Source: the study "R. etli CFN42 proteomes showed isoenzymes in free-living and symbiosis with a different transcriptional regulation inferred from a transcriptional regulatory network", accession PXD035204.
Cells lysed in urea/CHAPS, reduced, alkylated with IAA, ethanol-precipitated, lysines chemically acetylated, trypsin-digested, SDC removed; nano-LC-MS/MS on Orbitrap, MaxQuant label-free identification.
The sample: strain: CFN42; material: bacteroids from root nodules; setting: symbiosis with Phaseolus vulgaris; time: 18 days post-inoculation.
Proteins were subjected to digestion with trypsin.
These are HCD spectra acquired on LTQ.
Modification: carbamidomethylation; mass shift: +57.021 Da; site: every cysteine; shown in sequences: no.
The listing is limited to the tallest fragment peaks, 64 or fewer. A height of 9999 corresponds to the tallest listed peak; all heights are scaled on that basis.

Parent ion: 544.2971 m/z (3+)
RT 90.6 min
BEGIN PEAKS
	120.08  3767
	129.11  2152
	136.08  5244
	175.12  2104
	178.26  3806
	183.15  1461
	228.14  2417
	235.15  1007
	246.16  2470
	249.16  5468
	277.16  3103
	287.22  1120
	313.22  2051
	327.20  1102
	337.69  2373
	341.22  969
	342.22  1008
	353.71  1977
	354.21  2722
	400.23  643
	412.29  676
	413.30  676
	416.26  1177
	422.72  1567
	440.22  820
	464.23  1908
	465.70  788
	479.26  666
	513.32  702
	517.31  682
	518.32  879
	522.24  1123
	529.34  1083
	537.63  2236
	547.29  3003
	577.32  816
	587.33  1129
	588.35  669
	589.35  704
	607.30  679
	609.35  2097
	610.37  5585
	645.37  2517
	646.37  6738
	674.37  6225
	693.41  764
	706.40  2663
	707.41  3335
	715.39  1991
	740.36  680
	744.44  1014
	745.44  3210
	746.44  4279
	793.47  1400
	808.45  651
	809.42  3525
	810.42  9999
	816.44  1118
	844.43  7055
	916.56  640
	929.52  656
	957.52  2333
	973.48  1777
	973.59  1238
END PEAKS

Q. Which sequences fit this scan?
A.
1) RPIGYQELPIAAM(ox)R [0.99]

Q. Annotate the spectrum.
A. 844.43 [b7+], 674.37 [y6+], 610.37 [y6-CH4SO+], 136.08 [immonium Y], 337.69 [y6++], 957.52 [b8+], 175.12 [y1+], 715.39 [b6+], 464.23 [y4+], 422.72 [b7++], 587.33 [b5+], 816.44 [a7+], 577.32 [y5+], 513.32 [y5-CH4SO+], 479.26 [b8++], 929.52 [a8+], 400.23 [y4-CH4SO+]

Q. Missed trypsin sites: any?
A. It has none.